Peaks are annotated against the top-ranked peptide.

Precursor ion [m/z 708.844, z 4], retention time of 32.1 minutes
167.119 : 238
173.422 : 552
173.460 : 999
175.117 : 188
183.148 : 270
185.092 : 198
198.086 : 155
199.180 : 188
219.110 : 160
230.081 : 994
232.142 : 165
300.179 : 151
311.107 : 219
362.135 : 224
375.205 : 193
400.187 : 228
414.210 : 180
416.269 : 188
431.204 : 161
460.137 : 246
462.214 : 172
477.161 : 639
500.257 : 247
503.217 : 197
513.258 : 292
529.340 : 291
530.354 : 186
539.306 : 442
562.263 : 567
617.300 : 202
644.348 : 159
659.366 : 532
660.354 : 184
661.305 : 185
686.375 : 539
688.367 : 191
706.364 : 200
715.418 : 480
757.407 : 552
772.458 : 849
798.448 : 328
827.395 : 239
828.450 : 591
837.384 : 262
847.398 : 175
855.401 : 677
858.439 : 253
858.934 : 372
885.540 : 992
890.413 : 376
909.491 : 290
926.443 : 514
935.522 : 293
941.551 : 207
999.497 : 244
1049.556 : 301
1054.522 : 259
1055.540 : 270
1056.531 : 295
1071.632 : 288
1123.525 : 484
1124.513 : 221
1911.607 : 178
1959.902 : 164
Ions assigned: y1 +R at 175.117, y4 +VAA at 416.269, y5 +I at 529.340, y7 +AD at 715.418, y9 +HM[+15.9949] at 999.497, y9^2+ at 500.257, y16^2+ at 890.413, b2 +YM[+15.9949] at 311.107, y8-CH4SO at 798.448, b10-NH3 at 1123.525, b10-NH3^2+ at 562.263
Sequences that fit: {"YM[+15.9949]GYKPSPLSGFDLFNHM[+15.9949]ADIVAAR": 0.90}
Modifications: oxidation on M2 and oxidation on M18
Matched intensity: 17%
Backbone bonds with an ion: 7 of 24
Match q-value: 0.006
Protein's organism: Fusobacterium nucleatum
Precursor neutral mass: 2831.347 Da
Residues the ladder does not order: Y1-M2, G3-L9, S10-N16, H17-M18, A19-D20, V22-A24

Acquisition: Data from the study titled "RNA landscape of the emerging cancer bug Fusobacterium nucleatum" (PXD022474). Derived from Fusobacterium nucleatum subsp. nucleatum ATCC 23726. Experimental condition: strain: ATCC 23726. Enzyme: trypsin. Instrument = Orbitrap Fusion; fragmentation = HCD.